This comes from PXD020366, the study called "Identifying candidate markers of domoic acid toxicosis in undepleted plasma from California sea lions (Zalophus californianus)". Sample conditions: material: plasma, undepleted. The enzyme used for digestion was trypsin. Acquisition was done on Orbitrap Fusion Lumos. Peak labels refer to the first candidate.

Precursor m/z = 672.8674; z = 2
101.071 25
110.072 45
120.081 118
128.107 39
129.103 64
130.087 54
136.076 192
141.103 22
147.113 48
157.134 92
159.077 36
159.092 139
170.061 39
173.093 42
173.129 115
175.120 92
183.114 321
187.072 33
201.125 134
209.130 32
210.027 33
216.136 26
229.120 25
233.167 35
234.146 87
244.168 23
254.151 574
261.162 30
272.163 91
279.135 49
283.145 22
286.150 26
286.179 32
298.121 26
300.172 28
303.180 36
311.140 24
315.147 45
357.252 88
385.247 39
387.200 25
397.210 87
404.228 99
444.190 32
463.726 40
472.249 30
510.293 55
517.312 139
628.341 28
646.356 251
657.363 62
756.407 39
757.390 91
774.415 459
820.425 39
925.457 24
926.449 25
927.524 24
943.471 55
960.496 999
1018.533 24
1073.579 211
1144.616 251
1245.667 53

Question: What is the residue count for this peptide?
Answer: Residues: 11.

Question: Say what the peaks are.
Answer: 175.12 y1+, 303.18 y2+, 404.23 y3+, 517.31 y4+, 646.36 y5+, 774.42 y6+, 960.50 y7+, 1073.58 y8+, 1144.62 y9+, 1245.67 y10+, 201.13 b2+, 272.16 b3+, 385.25 b4+, 286.15 y2-NH3+, 387.20 y3-NH3+, 628.34 y5-H2O+, 756.41 y6-H2O+, 757.39 y6-NH3+, 943.47 y7-NH3+, 183.11 b2-H2O+, 254.15 b3-H2O+, 173.13 a2+, 244.17 a3+, 357.25 a4+, 173.09 internal-TA, 286.18 internal-TAI, 300.17 internal-IW, 315.15 internal-WQ, 444.19 internal-WQE, 101.07 immonium Q, 159.09 immonium W

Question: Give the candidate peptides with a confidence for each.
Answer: {"VTAIWQELTQR": "secure, 99%"}

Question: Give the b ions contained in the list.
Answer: b2, b3 and b4.